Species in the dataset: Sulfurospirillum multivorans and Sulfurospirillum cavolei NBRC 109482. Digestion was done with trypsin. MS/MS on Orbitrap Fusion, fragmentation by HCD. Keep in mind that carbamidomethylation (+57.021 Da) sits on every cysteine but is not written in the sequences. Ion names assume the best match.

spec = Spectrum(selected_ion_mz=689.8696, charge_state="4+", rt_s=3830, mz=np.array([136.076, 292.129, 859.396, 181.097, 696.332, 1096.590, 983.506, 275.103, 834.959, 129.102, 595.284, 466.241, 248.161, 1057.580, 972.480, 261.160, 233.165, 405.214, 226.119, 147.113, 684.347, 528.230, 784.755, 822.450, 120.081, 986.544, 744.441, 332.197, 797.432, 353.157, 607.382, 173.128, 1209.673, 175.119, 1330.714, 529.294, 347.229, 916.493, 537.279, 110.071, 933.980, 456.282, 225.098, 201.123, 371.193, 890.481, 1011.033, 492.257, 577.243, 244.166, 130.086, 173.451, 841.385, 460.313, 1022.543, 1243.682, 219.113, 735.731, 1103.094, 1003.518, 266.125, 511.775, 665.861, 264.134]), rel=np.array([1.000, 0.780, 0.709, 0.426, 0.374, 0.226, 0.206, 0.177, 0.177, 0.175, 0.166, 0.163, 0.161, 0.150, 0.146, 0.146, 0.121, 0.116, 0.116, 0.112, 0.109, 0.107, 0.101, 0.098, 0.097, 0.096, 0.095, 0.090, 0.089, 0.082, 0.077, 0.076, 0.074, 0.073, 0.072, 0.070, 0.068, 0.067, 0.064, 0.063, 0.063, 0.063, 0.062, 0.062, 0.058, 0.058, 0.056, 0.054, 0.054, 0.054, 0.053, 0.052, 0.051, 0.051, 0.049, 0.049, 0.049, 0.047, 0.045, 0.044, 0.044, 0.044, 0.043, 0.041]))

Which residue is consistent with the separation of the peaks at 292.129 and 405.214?
Delta = 113.085; match: leucine or isoleucine (L/I) (residue mass 113.084).

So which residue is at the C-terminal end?
That is lysine (K).

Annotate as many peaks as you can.
y1 (147.11), y2 (248.16), y3 (347.23), y4 (460.31), y5 (607.38), y6 (744.44), y8 (986.54), y9 (1057.58), y9++ (529.29), y11 (1243.68), y12 (1330.71), y12++ (665.86), y15++ (834.96), y18++ (1011.03), y20++ (1103.09), y20+++ (735.73), y21+++ (784.76), y22+++ (822.45), b2 (292.13), b3 (405.21), y1-H2O (129.10), y1-NH3 (130.09), y16-NH3++ (890.48), b2-NH3 (275.10), b17-H2O++ (933.98), a2 (264.13), int(IS-CO) (173.13), int(IS) (201.12), int(FA) (219.11), int(SH) (225.10), int(QP) (226.12), int(IF-CO) (233.17), int(IF) (261.16), int(HQ) (266.13), int(IFA) (332.20), int(SHQ) (353.16), int(ISHQ) (466.24), immonium H (110.07), immonium F (120.08), immonium Y (136.08)

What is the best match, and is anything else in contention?
  YQIFAISHQPQLSSVANQHFLVTK (almost certain)

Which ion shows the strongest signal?
m/z 136.076 is labelled immonium Y, which refers to the immonium ion of tyrosine.

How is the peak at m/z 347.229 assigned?
That peak, m/z 347.229, is y3: the last 3 residues (VTK), charge 1+.

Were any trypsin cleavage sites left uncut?
None present.